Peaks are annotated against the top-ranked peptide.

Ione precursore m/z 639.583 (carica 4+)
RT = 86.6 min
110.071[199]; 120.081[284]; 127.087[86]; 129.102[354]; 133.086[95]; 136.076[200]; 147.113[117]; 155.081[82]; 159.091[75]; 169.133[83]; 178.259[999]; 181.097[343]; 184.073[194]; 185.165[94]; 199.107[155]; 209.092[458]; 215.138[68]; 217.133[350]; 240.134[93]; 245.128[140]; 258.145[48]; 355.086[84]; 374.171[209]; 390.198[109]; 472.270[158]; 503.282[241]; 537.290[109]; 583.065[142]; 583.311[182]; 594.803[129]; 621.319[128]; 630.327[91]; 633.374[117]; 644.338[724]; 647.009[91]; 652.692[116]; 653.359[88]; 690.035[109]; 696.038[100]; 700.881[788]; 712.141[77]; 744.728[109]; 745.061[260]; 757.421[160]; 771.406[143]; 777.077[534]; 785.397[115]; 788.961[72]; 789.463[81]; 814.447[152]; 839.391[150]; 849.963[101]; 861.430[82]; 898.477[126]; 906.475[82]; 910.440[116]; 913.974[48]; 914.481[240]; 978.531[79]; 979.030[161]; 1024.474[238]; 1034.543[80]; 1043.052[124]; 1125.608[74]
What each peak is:
700.881,y11^2
644.338,y10^2
777.077,y19^3
209.092,b2-18
129.102,y1-18
217.133,int. PF-28
120.081,Imm-F
745.061,y18^3 iso1
503.282,y4
914.481,y15^2
1024.474,b9-18
374.171,int. PFE
979.030,y16^2 iso1
757.421,y12^2
199.107,a2
814.447,y13^2
839.391,b7-18
245.128,int. PF
594.803,y9^2
1043.052,y17^2
147.113,y1
652.692,y16^3
537.290,y8^2
744.728,y18^3
390.198,y3
849.963,y14^2
1034.543,y17-17^2
978.531,y16^2
159.091,Imm-W
258.145,y2-18
Match: EPPFEKEANIIVDRWLDINEK, probability 99%
Mods: none | Monoisotopic mass: 2554.3068 Da | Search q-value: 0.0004

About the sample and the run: organism=Homo sapiens. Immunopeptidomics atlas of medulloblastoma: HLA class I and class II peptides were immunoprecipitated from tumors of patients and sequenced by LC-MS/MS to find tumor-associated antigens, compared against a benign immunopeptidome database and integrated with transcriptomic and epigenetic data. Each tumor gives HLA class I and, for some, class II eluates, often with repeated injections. Sample details: material: brain tumor tissue; clinical group: medulloblastoma; extract: HLA class II immunoprecipitation (Tü39 and L243). The spectra come from peptides that were not subjected to protease digestion. Fragment spectra were generated by HCD and measured on Orbitrap Fusion Lumos.